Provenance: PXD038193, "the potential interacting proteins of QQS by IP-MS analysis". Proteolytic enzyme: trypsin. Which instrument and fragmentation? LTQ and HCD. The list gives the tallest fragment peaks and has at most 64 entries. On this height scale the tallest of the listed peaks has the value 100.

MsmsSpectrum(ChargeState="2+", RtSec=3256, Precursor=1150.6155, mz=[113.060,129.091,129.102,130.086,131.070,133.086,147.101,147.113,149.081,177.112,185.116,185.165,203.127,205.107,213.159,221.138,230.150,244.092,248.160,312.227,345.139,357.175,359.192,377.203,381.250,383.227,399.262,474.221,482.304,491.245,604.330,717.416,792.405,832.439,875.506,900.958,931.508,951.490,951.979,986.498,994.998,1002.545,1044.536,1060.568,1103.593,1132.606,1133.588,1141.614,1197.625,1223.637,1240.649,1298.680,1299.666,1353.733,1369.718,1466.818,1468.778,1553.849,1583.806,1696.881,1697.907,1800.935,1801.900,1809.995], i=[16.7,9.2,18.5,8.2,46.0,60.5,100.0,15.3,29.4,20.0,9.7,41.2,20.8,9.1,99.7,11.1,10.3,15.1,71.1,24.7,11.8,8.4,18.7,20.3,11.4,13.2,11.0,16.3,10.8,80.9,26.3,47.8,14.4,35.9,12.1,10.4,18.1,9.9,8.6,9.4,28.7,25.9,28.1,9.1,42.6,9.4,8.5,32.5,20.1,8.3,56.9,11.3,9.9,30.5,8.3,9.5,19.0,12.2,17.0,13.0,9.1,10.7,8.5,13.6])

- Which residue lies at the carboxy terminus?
  Residue: lysine (K).

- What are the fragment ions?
  - 147.113: y(1) +K
- 248.160: y(2) +T
- 377.203: y(3) +E
- 491.245: y(4) +N
- 604.330: y(5) +I
- 717.416: y(6) +L
- 832.439: y(7) +D
- 931.508: y(8) +V
- 1002.545: y(9) +A
- 1103.593: y(10) +T
- 1240.649: y(11) +H
- 1353.733: y(12) +L
- 1466.818: y(13) +L
- 1553.849: y(14) +S
- 900.958: y(16)++ +SC[Carbamidomethyl]
- 951.490: y(17)++ +T
- 994.998: y(18)++ +S
- 1044.536: y(19)++ +V
- 213.159: b(2) +LV
- 312.227: b(3) +V
- 399.262: b(4) +S
- 1060.568: b(10)
- 1197.625: b(11) +H
- 1298.680: b(12) +T
- 1369.718: b(13) +A
- 1468.778: b(14) +V
- 1583.806: b(15) +D
- 792.405: b(15)++
- 1696.881: b(16) +L
- 1809.995: b(17) +I
- 129.102: y(1)-H2O
- 130.086: y(1)-NH3
- 230.150: y(2)-H2O
- 359.192: y(3)-H2O
- 474.221: y(4)-NH3
- 1223.637: y(11)-NH3
- 986.498: y(18)-NH3++
- 381.250: b(4)-H2O
- 185.165: a(2)
- 1141.614: prec-H2O++
- 244.092: int. NE
- 345.139: int. NET
- 357.175: int. INE

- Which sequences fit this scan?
  LVVSTSC[Carbamidomethyl]SLLHTAVDLINETK - 99%

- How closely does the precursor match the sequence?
  The expected m/z is 1150.6120, making the error +3.1 ppm.

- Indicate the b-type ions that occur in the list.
  b2, b3, b4, b10, b11, b12, b13, b14, b15, b16 and b17.